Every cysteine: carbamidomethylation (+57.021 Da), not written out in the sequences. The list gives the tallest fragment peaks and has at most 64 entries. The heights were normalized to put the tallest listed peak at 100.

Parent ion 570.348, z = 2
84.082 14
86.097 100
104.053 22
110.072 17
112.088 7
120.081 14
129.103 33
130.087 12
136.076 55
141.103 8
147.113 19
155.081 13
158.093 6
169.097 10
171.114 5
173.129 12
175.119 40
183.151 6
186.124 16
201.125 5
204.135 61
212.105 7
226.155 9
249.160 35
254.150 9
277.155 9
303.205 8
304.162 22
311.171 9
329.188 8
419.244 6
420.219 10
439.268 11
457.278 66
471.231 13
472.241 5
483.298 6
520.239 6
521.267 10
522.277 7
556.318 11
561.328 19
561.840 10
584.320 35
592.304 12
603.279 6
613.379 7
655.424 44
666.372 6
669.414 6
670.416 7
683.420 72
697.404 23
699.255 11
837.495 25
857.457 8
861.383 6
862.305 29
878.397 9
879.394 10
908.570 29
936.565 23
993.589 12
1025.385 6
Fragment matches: K-NH3 immonium (84.082) | L/I immonium (86.097) | R-NH3 immonium (112.088) | y1-H2O (129.103) | y1-NH3 (130.087) | y1 (147.113) | y2-H2O (186.124) | y2 (204.135) | internal GVP (254.150) | y3 (303.205) | internal GVPG (311.171) | y5 (457.278) | y11-H2O^2 (483.298) | precursor-NH3^2 (561.840) | a7 (655.424) | b7 (683.420) | b9 (837.495) | a10 (908.570) | b10 (936.565) | b11 (993.589)
Rank 1: RVGITGVPGVGK (very likely, 90%)
Chemical formula: C50H90N16O14
Neutral mass: 1138.681 Da

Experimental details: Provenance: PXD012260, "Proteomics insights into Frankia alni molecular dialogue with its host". The material is from Frankia alni ACN14a. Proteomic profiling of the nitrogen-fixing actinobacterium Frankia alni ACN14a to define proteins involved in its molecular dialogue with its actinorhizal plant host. Recorded for this sample: strain: ACN14a. The peptides come from proteins digested with trypsin. Analysis was carried out on Q Exactive.